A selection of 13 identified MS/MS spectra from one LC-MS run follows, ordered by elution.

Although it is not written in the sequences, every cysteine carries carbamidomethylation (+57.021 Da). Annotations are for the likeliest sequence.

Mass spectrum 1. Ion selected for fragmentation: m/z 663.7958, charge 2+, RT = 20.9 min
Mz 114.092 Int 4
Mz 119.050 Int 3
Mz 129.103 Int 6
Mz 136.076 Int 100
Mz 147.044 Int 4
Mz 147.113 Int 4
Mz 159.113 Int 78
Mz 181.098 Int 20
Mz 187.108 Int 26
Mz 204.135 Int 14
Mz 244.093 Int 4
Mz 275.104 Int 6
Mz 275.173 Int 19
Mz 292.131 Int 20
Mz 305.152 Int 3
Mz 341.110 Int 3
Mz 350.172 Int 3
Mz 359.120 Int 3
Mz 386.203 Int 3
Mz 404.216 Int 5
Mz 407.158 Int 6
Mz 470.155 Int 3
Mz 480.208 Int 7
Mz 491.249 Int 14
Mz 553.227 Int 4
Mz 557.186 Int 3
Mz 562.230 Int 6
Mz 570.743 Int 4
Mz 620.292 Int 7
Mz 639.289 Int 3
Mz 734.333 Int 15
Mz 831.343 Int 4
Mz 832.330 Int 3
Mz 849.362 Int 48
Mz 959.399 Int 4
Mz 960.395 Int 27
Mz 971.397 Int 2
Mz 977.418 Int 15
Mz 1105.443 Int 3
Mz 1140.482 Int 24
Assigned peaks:
129.103: y1-H2O
136.076: imm(Y)
147.113: y1
159.113: a2
187.108: b2
204.135: y2
244.093: int QD
275.173: y3
292.131: int YQ
341.110: int DNE-H2O
350.172: b3
359.120: int DNE
386.203: y4-H2O
404.216: y4
407.158: int YQD
480.208: y9-H2O 2+
491.249: y5
562.230: y10-NH3 2+
570.743: y10 2+
620.292: y6
734.333: y7
831.343: y8-H2O
832.330: y8-NH3
849.362: y8
960.395: y9-NH3
977.418: y9
1105.443: b10-H2O
1140.482: y10
Likeliest peptide: SVYQDNESEAGK [99%]
Modifications: none
Explained intensity: 89%
Observed mass: 1325.577 Da

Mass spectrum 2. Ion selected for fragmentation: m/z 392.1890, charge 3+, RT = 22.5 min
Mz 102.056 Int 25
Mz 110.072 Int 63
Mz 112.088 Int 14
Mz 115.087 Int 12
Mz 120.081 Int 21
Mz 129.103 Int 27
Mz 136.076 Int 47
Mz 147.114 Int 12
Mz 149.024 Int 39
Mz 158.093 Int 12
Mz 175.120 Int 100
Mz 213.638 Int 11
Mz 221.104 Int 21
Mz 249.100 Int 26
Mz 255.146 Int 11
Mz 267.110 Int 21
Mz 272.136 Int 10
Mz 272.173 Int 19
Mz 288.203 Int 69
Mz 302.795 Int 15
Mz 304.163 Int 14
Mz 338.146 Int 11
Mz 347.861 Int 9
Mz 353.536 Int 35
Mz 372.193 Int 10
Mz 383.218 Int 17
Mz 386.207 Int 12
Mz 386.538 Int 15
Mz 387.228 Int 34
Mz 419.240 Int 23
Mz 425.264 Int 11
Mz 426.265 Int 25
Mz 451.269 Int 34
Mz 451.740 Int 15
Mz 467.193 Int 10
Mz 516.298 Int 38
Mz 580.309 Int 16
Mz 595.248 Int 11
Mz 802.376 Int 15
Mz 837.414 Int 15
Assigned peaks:
102.056: imm(E)
110.072: imm(H)
112.088: imm(R-NH3)
136.076: imm(Y)
158.093: y1-NH3
175.120: y1
249.100: int EH-H2O
267.110: int EH
288.203: y2
338.146: b3
451.269: y3
467.193: b4
580.309: y4
595.248: b5
837.414: y6
Likeliest peptide: AEHEQEYIR [99%]
Modifications: none
Explained intensity: 50%
Observed mass: 1173.545 Da

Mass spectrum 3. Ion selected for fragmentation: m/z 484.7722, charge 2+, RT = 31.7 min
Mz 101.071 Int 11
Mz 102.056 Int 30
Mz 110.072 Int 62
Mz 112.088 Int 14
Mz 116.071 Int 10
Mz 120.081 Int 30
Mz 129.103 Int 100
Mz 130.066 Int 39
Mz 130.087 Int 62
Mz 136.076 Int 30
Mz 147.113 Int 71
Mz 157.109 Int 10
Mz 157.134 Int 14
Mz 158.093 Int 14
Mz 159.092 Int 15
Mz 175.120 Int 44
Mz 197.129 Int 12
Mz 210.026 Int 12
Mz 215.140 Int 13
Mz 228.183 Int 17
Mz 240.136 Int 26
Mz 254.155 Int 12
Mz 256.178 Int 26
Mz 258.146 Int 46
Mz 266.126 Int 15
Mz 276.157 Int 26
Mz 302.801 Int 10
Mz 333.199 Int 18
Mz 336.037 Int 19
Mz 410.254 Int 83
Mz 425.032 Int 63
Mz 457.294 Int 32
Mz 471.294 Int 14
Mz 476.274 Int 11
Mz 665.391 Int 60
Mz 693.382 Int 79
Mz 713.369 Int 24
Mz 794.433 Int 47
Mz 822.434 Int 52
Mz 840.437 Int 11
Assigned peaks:
102.056: imm(E)
112.088: imm(R-NH3)
129.103: y1-H2O
130.087: y1-NH3
147.113: y1
159.092: imm(W)
197.129: int VP
228.183: a2
254.155: b5 2+
256.178: b2
258.146: y2-H2O
276.157: y2
410.254: b4
665.391: a6
693.382: b6
713.369: y6
794.433: y7-H2O
822.434: b7
Likeliest peptide: RVPGPWEK [99%]
Modifications: none
Explained intensity: 60%
Observed mass: 967.530 Da

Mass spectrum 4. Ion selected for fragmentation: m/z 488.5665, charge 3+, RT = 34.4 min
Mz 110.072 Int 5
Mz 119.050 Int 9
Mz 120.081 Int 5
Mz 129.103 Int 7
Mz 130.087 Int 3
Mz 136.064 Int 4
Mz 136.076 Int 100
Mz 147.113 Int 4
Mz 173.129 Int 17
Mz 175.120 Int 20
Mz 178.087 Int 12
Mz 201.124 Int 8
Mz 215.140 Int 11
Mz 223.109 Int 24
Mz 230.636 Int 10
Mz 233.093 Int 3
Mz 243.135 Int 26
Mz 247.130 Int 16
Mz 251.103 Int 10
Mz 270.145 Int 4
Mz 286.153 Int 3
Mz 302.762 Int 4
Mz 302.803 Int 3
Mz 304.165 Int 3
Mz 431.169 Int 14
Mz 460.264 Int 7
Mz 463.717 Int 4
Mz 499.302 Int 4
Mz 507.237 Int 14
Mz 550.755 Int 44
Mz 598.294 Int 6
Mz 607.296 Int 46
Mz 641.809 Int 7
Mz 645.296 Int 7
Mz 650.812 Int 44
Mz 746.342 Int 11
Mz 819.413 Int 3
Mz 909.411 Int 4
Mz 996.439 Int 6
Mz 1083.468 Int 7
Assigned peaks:
136.076: imm(Y)
173.129: int SL-CO
175.120: y1
201.124: int SL
223.109: a2
230.636: y3 2+
233.093: b2-H2O
251.103: b2
286.153: y2-H2O
304.165: y2
460.264: y3
463.717: y7 2+
507.237: y8 2+
550.755: y9 2+
598.294: y10-H2O 2+
607.296: y10 2+
641.809: y11-H2O 2+
650.812: y11 2+
746.342: y6-NH3
909.411: y7-NH3
996.439: y8-NH3
1083.468: y9-NH3
Likeliest peptide: YSLSSYTSDRER [99%]
Modifications: none
Explained intensity: 74%
Observed mass: 1462.678 Da

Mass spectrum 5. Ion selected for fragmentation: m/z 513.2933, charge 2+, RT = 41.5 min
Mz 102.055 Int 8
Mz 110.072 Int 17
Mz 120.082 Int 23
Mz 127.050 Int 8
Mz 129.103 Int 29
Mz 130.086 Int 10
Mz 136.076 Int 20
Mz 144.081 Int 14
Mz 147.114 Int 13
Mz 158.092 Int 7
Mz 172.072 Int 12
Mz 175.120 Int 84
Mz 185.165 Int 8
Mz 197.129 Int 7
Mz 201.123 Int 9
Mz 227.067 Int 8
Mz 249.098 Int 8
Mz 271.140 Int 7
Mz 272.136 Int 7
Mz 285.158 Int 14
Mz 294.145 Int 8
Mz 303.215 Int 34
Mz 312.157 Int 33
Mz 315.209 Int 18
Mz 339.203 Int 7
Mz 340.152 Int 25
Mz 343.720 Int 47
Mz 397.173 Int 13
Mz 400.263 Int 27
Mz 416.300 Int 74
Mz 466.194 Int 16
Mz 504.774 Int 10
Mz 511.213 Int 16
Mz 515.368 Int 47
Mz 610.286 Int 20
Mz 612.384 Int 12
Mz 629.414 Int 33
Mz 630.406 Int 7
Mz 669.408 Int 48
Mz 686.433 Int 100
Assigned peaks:
158.092: y1-NH3
172.072: int GN
175.120: y1
227.067: b2
271.140: int GNV
285.158: int IGN
303.215: y2
312.157: a3
315.209: y5 2+
340.152: b3
343.720: y6 2+
397.173: b4
400.263: y7 2+
416.300: y3
504.774: parent-NH3 2+
511.213: b5
515.368: y4
610.286: b6
612.384: y5-NH3
629.414: y5
669.408: y6-NH3
686.433: y6
Likeliest peptide: [-17.0265]-QDIGNVIKR [99%]
Modifications: cyclisation to pyroglutamate on the N-terminus
Explained intensity: 76%
Observed mass: 1024.572 Da

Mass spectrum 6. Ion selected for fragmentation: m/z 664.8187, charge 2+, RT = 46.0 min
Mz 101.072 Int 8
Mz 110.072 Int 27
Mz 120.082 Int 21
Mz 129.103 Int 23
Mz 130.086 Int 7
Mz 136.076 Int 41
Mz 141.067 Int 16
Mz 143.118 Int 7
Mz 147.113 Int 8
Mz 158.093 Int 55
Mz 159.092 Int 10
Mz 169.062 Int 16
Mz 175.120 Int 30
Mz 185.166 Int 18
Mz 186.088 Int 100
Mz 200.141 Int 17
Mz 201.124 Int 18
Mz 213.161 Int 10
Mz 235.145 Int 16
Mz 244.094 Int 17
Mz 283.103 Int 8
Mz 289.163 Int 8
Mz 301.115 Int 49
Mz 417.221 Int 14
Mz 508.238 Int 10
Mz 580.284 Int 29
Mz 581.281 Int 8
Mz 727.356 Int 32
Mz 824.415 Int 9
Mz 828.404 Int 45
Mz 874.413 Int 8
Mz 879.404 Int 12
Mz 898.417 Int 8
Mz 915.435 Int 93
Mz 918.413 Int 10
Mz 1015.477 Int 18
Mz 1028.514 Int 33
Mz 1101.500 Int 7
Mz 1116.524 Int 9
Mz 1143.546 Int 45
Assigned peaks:
101.072: imm(Q)
120.082: imm(F)
136.076: imm(Y)
158.093: a2
169.062: b2-NH3
175.120: y1
186.088: b2
201.124: int LS
283.103: b3-H2O
289.163: y2
301.115: b3
417.221: y3
580.284: y4
727.356: y5
828.404: y6
898.417: y7-NH3
915.435: y7
1028.514: y8
1143.546: y9
Likeliest peptide: NADLSTFYQNR [99%]
Modifications: none
Explained intensity: 71%
Observed mass: 1327.623 Da

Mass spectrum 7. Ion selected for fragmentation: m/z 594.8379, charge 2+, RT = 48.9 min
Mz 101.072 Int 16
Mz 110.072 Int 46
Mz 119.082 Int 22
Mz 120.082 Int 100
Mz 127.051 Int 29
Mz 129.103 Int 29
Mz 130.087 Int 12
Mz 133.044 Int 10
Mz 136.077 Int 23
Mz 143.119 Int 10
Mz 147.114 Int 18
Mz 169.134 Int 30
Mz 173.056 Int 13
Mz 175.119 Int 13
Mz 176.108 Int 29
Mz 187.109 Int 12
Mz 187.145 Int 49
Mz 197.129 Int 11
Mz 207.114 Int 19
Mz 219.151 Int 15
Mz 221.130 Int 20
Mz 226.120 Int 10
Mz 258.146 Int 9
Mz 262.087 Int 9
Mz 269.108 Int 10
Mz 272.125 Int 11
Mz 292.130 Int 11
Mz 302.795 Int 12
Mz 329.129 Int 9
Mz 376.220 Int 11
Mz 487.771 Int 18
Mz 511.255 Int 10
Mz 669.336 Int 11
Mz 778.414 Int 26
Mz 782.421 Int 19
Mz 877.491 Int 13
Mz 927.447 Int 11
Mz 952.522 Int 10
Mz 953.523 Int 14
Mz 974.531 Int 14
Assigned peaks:
101.072: imm(Q)
120.082: imm(F)
129.103: y1-H2O
130.087: y1-NH3
147.114: y1
187.145: a2
197.129: b2-H2O
487.771: y9 2+
511.255: int PVDQA
778.414: y7
974.531: y9
Likeliest peptide: TLPVDQAVFAK [90%]
Modifications: none
Explained intensity: 40%
Observed mass: 1187.661 Da

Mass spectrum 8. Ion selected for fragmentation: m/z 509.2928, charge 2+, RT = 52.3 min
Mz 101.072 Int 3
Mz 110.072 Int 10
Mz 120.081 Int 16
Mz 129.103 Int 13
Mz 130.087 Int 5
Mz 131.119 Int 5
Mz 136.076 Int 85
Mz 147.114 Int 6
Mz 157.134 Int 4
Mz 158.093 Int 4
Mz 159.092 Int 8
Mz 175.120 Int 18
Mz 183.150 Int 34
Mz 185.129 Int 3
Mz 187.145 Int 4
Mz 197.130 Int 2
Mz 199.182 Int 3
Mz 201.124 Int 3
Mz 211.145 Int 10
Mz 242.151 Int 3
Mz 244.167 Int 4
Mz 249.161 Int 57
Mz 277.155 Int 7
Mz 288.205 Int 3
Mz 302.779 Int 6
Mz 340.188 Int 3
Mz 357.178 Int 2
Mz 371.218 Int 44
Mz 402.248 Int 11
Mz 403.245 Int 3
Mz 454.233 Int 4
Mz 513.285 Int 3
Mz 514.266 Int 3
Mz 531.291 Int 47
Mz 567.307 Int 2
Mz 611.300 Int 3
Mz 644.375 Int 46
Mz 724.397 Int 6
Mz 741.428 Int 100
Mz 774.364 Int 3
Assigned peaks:
136.076: imm(Y)
158.093: y1-NH3
175.120: y1
183.150: int LP-CO
211.145: int LP
249.161: a2
277.155: b2
288.205: y2
340.188: int PLE
357.178: int LEN
371.218: y6 2+
402.248: y3
454.233: int PLEN
513.285: y4-H2O
514.266: y4-NH3
531.291: y4
644.375: y5
724.397: y6-NH3
741.428: y6
Likeliest peptide: YLPLENLR [99%]
Modifications: none
Explained intensity: 82%
Observed mass: 1016.571 Da

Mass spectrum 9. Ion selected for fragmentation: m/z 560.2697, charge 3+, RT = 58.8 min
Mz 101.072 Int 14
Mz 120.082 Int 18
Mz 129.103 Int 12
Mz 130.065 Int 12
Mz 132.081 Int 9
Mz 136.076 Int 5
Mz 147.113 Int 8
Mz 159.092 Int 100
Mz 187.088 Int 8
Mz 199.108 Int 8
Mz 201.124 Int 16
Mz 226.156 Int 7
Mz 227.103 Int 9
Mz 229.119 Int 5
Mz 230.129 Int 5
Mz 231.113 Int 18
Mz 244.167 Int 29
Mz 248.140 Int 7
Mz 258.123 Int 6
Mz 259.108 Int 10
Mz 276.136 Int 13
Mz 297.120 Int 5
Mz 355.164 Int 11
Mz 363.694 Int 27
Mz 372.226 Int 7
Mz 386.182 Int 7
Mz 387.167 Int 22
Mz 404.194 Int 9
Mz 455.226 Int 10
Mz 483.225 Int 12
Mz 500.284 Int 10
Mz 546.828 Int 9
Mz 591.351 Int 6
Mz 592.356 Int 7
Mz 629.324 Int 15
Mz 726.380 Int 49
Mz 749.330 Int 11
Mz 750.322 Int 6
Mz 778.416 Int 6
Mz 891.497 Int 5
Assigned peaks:
101.072: a1
120.082: imm(F)
129.103: y1-H2O
147.113: y1
159.092: imm(W)
199.108: int PE-CO
226.156: y2-H2O
227.103: int PE
244.167: y2
248.140: a2
258.123: b2-H2O
259.108: b2-NH3
276.136: b2
355.164: int PEQ
363.694: y7 2+
372.226: y4
386.182: b3-H2O
387.167: b3-NH3
404.194: b3
483.225: int PEQGA
500.284: y5
629.324: y6
726.380: y7
749.330: b6-H2O
Likeliest peptide: QFQFTDWPEQGAPK [99%]
Modifications: none
Explained intensity: 76%
Observed mass: 1677.787 Da

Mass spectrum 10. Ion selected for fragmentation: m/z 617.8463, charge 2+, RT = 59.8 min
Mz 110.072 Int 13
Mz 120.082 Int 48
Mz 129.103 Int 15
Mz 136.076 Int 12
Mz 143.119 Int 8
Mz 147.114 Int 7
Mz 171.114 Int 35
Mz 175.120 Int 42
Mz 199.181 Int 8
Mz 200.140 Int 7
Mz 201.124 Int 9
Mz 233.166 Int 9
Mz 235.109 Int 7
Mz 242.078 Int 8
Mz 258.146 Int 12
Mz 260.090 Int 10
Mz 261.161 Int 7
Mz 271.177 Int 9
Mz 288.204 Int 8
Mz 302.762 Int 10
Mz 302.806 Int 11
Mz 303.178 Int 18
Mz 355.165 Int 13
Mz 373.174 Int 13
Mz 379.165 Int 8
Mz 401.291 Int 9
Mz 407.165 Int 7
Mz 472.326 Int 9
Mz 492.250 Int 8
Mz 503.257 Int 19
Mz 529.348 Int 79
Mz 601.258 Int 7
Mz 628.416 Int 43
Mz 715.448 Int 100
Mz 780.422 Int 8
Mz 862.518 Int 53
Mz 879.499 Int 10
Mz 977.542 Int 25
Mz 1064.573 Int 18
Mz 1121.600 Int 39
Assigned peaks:
120.082: imm(F)
143.119: a2
171.114: b2
175.120: y1
235.109: int FS
242.078: int GSD-H2O
258.146: b3
260.090: int GSD
271.177: y2-NH3
288.204: y2
355.165: b4-H2O
373.174: b4
401.291: y3
472.326: y4
529.348: y5
628.416: y6
715.448: y7
862.518: y8
977.542: y9
1064.573: y10
1121.600: y11
Likeliest peptide: LGSDFSVGAIIR [99%]
Modifications: none
Explained intensity: 75%
Observed mass: 1233.678 Da

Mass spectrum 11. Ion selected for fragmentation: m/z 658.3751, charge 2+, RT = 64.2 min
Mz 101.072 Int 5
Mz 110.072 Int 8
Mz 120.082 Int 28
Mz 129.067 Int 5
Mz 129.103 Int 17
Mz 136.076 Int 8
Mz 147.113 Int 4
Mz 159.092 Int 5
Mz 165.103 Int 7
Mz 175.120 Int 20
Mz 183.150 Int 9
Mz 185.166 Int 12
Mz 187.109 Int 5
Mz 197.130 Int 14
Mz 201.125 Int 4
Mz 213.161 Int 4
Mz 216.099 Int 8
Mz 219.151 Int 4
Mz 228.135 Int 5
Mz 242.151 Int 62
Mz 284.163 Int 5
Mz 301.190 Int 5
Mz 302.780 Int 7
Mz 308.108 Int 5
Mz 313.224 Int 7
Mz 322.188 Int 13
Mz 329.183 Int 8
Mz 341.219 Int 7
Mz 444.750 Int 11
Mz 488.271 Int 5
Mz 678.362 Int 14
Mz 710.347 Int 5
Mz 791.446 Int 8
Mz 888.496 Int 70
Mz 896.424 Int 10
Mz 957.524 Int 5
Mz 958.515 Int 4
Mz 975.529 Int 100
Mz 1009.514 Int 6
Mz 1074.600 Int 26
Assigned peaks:
101.072: a2
120.082: imm(F)
129.067: b2
175.120: y1
185.166: int LV-CO
187.109: int VS
213.161: int LV
228.135: int IN
242.151: b3
284.163: int VSP
313.224: a4
322.188: y2
341.219: b4
444.750: y7 2+
488.271: y8 2+
678.362: y5
791.446: y6
888.496: y7
957.524: y8-H2O
958.515: y8-NH3
975.529: y8
1074.600: y9
Likeliest peptide: GALVSPINLEFR [99%]
Modifications: none
Explained intensity: 76%
Organism: Rattus norvegicus
Observed mass: 1314.736 Da

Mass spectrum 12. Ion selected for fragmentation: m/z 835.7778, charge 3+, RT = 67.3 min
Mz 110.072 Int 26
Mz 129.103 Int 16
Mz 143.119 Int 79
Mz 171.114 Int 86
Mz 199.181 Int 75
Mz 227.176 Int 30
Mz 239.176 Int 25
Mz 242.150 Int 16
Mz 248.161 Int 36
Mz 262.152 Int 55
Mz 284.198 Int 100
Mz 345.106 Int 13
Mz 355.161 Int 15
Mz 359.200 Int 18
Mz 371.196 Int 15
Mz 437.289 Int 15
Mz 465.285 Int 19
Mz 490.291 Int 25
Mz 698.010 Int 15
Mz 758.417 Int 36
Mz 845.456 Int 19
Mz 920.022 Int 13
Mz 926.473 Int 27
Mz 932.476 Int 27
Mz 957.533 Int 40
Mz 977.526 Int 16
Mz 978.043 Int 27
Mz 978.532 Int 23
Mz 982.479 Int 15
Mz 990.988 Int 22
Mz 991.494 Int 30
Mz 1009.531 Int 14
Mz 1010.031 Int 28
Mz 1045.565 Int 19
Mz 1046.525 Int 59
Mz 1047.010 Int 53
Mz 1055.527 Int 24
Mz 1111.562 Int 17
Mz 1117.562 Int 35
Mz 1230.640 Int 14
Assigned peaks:
110.072: imm(H)
129.103: y1-H2O
143.119: a2
171.114: b2
199.181: int II-CO
227.176: int II
242.150: int IQ
248.161: y2
284.198: b3
355.161: int PEQ
371.196: int IQE
490.291: y4
926.473: y15 2+
957.533: y8
982.479: y16-NH3 2+
990.988: y16 2+
991.494: y16 2+ isotope
1046.525: y17-NH3 2+
1111.562: y18 2+
1117.562: y9
1230.640: y10
Likeliest peptide: AVIIQELENQHLCPEQILETK [90%]
Modifications: only the fixed ones
Explained intensity: 63%
Organism: Rattus norvegicus
Observed mass: 2504.312 Da

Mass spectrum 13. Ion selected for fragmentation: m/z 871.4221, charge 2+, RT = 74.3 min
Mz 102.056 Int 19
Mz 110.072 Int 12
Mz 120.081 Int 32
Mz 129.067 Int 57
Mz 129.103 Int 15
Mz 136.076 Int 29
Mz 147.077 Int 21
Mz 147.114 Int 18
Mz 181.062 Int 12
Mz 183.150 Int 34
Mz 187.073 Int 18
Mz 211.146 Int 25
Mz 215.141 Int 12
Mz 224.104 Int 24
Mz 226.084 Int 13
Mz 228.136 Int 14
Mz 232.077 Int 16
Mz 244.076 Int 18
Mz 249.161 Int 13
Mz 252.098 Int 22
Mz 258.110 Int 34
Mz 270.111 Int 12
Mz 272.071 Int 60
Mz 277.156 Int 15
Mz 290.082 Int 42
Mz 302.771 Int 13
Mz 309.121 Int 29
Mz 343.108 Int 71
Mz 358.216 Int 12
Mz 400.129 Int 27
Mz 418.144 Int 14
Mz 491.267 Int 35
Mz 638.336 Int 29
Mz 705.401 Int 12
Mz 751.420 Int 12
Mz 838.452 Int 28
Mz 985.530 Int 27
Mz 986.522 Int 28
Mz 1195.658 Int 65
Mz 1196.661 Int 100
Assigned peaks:
102.056: a1
120.081: imm(F)
129.067: int AG
129.103: y1-H2O
147.114: y1
183.150: int PL-CO
187.073: int GE
211.146: int PL
232.077: int CA
258.110: int AGE
272.071: b2-H2O
290.082: b2
343.108: b3-H2O
358.216: int PLF
400.129: b4-H2O
418.144: b4
491.267: y4
638.336: y5
705.401: int PLFSLF
751.420: y6
838.452: y7
985.530: y8
1195.658: y10
Likeliest peptide: ECAGEPLFSLFCAIK [99%]
Modifications: only the fixed ones
Explained intensity: 65%
Observed mass: 1740.830 Da

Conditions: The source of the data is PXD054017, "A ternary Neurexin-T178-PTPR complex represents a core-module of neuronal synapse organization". The study covers Mus musculus and Rattus norvegicus. Protein digestion was performed with trypsin. Which fragmentation method? HCD.